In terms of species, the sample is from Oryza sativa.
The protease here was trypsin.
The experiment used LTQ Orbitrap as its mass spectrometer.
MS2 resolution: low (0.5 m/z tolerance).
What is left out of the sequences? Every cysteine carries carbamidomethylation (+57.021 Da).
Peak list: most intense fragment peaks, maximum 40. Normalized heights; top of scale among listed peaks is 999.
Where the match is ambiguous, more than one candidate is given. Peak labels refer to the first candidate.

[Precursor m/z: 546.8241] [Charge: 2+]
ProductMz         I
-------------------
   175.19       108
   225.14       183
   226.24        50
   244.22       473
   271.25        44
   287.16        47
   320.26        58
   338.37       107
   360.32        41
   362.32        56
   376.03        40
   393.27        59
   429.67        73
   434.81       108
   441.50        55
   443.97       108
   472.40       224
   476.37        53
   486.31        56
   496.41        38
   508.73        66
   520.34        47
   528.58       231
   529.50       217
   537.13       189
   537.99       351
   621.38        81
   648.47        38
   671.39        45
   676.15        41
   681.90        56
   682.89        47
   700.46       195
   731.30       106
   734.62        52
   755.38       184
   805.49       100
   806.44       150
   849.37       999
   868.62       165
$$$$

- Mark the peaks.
  244.22 y2 +PK | 472.40 y4 +ID | 755.38 y7 +GLL | 868.62 y8 +L | 434.81 y8^2+ | 225.14 b2 +SH | 338.37 b3 +L | 621.38 b6 +GLL | 734.62 b7 +I | 849.37 b8 +D | 320.26 b3-18 | 537.99 p-18^2+

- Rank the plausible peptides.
  SHLGLLIDPK (confidence 99%)

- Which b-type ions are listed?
  b2, b3, b6, b7 and b8.